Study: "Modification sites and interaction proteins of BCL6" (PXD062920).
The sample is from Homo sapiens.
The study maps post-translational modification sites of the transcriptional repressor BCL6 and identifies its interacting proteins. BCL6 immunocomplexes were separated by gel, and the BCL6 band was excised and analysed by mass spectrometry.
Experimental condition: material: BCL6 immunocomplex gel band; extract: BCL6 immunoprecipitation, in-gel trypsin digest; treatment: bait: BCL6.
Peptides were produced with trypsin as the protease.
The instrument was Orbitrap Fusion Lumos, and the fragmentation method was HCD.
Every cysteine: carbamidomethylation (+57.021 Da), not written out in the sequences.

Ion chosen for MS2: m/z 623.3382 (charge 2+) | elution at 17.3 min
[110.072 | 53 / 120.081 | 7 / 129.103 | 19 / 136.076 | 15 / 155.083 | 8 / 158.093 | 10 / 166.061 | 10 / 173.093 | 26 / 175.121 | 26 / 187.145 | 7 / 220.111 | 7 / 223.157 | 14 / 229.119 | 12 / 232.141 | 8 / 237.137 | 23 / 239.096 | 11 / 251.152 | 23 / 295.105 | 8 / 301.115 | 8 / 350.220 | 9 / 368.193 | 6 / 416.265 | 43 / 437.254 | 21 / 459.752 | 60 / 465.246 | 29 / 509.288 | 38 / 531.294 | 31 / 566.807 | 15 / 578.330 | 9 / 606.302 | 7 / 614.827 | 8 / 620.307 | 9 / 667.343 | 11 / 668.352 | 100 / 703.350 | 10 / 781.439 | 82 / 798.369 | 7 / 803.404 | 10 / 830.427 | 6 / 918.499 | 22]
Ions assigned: {"110.072": "imm. H", "158.093": "y_1-17", "175.121": "y_1", "223.157": "internal-HL-28", "229.119": "b_2", "232.141": "y_2", "237.137": "internal-VH", "251.152": "internal-HL", "350.220": "internal-VHL", "416.265": "y_4", "437.254": "a_4", "459.752": "y_8^2", "465.246": "b_4", "509.288": "y_9^2", "531.294": "y_5", "566.807": "y_10^2", "578.330": "b_5", "614.827": "precursor-17^2", "668.352": "y_6", "781.439": "y_7", "830.427": "b_7", "918.499": "y_8"}
Peptide: IDVHLHDALGR
Confidence: high
Also possible: none
Theoretical neutral mass: 1244.6626 Da
Share of listed intensity explained: 78%
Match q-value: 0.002
From protein: Threonine--tRNA ligase, mitochondrial (TARS2, Q9BW92)
Measured neutral mass: 1244.662 Da
Stretches of unproven order: A8-L9